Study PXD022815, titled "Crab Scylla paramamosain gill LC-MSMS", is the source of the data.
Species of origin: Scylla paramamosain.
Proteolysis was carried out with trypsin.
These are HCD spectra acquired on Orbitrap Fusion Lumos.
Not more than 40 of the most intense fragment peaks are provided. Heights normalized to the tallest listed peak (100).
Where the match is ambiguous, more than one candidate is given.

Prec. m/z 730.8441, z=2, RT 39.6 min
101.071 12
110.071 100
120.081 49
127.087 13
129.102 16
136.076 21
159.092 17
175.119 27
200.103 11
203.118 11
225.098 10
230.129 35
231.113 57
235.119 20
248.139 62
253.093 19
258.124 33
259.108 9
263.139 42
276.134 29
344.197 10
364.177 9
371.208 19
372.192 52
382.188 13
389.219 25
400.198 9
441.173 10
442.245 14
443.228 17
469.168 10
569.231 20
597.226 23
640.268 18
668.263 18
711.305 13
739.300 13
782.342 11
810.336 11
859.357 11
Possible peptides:
1. QFLAAAGATDDHPF	90%
Modifications: none
Formula: C66H93N17O21
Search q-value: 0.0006
Protein: Protein disulfide-isomerase (O3P69_013689, A0AAW0SPC2)
Location: 171-184
Species: Scylla paramamosain
Measured neutral mass: 1459.674 Da
Termini: one end was not made by the enzyme
Order not fixed by the main ion series: Q1-F2, G7-D11, P13-F14
Fragment annotation:
mz,ion
101.071,a1+
110.071,H immonium
120.081,F immonium
200.103,internal AAG
225.098,internal DH-CO
235.119,internal HP
248.139,a2+
253.093,internal DH
258.124,b2-H2O+
259.108,b2-NH3+
263.139,y2+
276.134,b2+
371.208,b3-H2O+
372.192,b3-NH3+
382.188,y3-H2O+
389.219,b3+
400.198,y3+
442.245,b4-H2O+
443.228,b4-NH3+
469.168,internal TDDH
859.357,y8+